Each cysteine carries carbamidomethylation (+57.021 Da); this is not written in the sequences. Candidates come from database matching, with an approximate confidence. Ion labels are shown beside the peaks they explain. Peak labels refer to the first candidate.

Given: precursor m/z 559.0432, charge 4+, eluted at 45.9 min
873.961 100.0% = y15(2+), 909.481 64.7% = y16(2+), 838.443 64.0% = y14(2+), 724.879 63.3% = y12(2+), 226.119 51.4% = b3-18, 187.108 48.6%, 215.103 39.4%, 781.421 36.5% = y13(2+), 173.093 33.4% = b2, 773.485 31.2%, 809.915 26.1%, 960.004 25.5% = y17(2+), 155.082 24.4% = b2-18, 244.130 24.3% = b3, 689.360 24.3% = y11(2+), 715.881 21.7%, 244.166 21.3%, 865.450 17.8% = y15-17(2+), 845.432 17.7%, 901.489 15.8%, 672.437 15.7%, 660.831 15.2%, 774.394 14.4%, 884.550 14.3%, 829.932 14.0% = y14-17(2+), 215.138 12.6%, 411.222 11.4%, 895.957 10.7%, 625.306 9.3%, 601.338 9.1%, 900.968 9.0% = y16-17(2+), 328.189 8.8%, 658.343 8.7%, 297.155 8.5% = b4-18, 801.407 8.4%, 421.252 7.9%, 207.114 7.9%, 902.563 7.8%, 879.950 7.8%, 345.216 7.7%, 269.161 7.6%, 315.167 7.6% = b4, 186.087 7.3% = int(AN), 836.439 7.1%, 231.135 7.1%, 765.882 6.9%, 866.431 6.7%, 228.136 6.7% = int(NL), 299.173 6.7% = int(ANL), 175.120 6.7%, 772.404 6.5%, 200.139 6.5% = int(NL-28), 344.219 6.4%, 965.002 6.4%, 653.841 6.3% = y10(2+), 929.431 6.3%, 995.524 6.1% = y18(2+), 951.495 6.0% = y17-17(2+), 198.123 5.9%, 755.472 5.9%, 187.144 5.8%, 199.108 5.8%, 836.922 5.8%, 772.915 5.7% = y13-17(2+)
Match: ATAATAANLAAFEERRAELEK 0.99
Molecular formula: C95H157N29O33
Calculated mass: 2232.1499 Da
Mass error: -2.8 ppm
Order taken from the database: A1-T2, F12-K21

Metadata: Digested with trypsin. The peptide ions were fragmented by HCD; the mass spectrometer was Q Exactive HF.